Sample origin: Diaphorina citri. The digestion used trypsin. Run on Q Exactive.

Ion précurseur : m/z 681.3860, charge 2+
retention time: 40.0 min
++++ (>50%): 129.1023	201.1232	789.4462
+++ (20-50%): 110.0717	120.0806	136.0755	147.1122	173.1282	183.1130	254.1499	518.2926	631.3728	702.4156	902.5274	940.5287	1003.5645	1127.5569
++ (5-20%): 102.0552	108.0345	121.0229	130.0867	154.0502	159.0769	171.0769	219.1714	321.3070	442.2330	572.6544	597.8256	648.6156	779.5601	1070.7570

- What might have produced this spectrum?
  LSASTLSAITAAQK (99%)

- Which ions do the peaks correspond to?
  129.1023 is y1-H2O | 130.0867 is y1-NH3 | 147.1122 is y1 | 159.0769 is int. SA | 173.1282 is a2 | 183.1130 is b2-H2O | 201.1232 is b2 | 254.1499 is b3-H2O | 442.2330 is b5-H2O | 518.2926 is y5 | 631.3728 is y6 | 702.4156 is y7 | 789.4462 is y8 | 902.5274 is y9 | 1003.5645 is y10

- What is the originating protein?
  Electron transfer flavoprotein subunit alpha, mitochondrial-like (LOC108252499, A0A1S4ECV3), residues 38 to 51.

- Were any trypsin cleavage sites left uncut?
  No, none.

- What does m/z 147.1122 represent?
  m/z: 147.1122 | Ion: y1 | Description: the last residue (K), charge 1+